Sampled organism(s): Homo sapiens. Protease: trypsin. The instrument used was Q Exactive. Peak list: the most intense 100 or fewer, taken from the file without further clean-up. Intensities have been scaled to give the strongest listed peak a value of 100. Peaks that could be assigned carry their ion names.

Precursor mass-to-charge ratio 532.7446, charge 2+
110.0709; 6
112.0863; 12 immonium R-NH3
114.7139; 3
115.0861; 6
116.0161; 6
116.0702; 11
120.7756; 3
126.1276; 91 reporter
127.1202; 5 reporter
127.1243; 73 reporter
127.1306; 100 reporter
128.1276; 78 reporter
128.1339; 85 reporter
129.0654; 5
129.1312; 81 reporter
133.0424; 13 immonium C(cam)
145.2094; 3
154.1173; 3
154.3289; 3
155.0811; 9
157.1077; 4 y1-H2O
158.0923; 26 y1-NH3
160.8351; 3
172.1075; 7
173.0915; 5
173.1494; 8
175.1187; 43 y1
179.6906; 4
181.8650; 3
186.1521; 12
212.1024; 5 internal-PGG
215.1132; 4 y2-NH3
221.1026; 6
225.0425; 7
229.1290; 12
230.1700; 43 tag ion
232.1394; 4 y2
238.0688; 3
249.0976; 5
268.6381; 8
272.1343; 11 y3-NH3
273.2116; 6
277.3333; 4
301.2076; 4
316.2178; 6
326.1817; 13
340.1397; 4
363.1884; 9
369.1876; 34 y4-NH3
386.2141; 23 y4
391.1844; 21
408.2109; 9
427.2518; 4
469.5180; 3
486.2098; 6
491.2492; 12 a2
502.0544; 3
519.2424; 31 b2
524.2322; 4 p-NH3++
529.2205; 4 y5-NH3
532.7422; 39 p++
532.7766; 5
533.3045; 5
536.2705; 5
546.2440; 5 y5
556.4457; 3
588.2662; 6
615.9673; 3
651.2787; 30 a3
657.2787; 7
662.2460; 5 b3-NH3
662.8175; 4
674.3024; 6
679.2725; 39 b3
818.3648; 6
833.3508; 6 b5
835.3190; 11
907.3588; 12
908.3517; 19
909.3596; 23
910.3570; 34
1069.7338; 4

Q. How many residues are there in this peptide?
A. A total of 7 residues.

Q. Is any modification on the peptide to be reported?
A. Reportable modification: yes; a TMT 6/10/11-plex tag on the N-terminus, carbamidomethylation on C1, deamidation on Q2 and carbamidomethylation on C3.

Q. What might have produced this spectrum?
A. [TMT6plex]-C[Carbamidomethyl]Q[Deamidated]C[Carbamidomethyl]PGGR
Estimated confidence: probable

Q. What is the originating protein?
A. Laminin subunit alpha-5 (LAMA5, O15230), residues 2117 to 2123.

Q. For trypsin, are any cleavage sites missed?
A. Missed cleavages: none.

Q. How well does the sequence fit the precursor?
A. The error is +0.4 ppm, given a calculated m/z of 532.7444.